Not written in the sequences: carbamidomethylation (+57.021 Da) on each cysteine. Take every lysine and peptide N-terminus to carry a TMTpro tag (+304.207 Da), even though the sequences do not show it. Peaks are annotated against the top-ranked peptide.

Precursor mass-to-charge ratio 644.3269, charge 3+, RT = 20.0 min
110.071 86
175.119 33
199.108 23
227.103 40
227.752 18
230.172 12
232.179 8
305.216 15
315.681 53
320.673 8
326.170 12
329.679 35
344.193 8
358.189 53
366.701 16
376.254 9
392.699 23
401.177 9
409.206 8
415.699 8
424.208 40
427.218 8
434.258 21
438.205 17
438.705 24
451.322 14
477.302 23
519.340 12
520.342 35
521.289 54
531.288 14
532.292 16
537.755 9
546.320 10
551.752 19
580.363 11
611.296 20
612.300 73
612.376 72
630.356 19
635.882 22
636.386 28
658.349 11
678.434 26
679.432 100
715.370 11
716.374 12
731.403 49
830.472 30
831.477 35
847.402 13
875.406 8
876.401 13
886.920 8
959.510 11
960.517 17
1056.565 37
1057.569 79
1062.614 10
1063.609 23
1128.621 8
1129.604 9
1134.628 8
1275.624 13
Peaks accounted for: 110.071: imm H | 175.119: y1 | 305.216: whole tag | 315.681: y5(2+) | 320.673: b3-H2O(2+) | 326.170: internal PEV | 329.679: b3(2+) | 358.189: b4(2+) | 401.177: y3-NH3 | 427.218: internal PEVT | 434.258: b1 | 438.205: b5(2+) | 521.289: b2 | 531.288: y4 | 630.356: y5 | 658.349: b3 | 715.370: b4 | 731.403: y6 | 830.472: y7 | 847.402: a5 | 875.406: b5 | 959.510: y8 | 1056.565: y9
Best match: ESHGCPEVTVINER, confident
Modifications: only the fixed ones
Calculated mass: 1929.9539 Da
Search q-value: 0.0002

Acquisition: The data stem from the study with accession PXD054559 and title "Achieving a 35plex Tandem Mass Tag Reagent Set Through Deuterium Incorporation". Derived from Homo sapiens. The sample: material: cells. Cleavage enzyme: trypsin. Fragmentation: HCD.